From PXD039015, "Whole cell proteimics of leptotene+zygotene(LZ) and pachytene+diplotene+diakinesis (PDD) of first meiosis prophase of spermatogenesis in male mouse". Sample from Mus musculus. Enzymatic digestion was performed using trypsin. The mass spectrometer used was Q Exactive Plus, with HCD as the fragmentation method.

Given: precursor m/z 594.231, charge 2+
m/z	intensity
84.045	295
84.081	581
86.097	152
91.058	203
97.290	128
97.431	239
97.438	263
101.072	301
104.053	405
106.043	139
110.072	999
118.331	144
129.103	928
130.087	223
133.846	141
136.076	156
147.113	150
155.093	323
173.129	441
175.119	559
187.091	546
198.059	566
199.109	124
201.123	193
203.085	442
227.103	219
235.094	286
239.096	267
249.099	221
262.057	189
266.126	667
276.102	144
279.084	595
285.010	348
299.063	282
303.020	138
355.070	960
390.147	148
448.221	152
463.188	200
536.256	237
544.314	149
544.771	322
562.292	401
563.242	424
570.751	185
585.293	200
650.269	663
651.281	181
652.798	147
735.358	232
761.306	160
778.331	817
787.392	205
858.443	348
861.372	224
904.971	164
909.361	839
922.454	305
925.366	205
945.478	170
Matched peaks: y8 909.361, y7 778.331, y6 650.269, b2 279.084, y1 175.119, y5 563.242, imm M 104.053, imm Q 101.072, imm E-H2O 84.045, y7-NH3 761.306
Leading candidate: MM(ox)MQSGESDR
Conf.: 0.80
Other possibilities: M(ox)MMQSGESDR 0.15
Species: Mus musculus
Neutral mass: 1186.447 Da